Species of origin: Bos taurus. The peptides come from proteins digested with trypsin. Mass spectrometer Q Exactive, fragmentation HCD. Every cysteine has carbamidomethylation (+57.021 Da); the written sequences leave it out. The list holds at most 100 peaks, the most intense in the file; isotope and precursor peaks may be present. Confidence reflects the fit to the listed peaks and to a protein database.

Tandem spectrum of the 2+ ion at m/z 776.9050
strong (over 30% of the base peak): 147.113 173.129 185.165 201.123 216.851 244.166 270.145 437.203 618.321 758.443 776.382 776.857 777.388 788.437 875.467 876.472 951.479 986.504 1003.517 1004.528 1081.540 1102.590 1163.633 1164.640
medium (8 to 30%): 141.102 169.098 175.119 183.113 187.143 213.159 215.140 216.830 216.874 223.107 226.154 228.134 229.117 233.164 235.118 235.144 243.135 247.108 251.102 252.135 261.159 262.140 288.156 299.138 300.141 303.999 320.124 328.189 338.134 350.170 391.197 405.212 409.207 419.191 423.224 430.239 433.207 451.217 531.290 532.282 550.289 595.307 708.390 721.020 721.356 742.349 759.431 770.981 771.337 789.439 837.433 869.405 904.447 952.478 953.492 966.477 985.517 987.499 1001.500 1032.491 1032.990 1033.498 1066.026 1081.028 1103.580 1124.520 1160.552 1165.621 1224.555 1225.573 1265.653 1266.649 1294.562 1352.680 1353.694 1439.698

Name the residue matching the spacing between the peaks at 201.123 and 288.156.
The gap equals 87.033 and corresponds to serine (S), which has a residue mass of 87.032.

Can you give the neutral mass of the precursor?
Taking the proton mass 1.00728 off the m/z and then multiplying by 2 gives 1551.795 Da.

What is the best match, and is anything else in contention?
ISSYVQSGISTWPK
Posterior probability: 0.99

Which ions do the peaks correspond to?
ion	m/z
y1+	147.11
a2+	173.13
b2-H2O+	183.11
b2+	201.12
y2-H2O+	226.15
y2+	244.17
b3-H2O+	270.15
b3+	288.16
int. SSY-H2O	320.12
int. SSY	338.13
int. SYV	350.17
int. YVQ	391.20
a4+	423.22
y3+	430.24
b4-H2O+	433.21
int. SSYV	437.20
b4+	451.22
y4+	531.29
b5-H2O+	532.28
b5+	550.29
y5+	618.32
y7+	788.44
y7+ M+1	789.44
y8+	875.47
y8+ M+1	876.47
y9-H2O+	985.52
y9-NH3+	986.50
y9-NH3+ M+1	987.50
y9+	1003.52
y9+ M+1	1004.53
y10+	1102.59
y11+	1265.65
y11+ M+1	1266.65
y12+	1352.68
y12+ M+1	1353.69
y13+	1439.70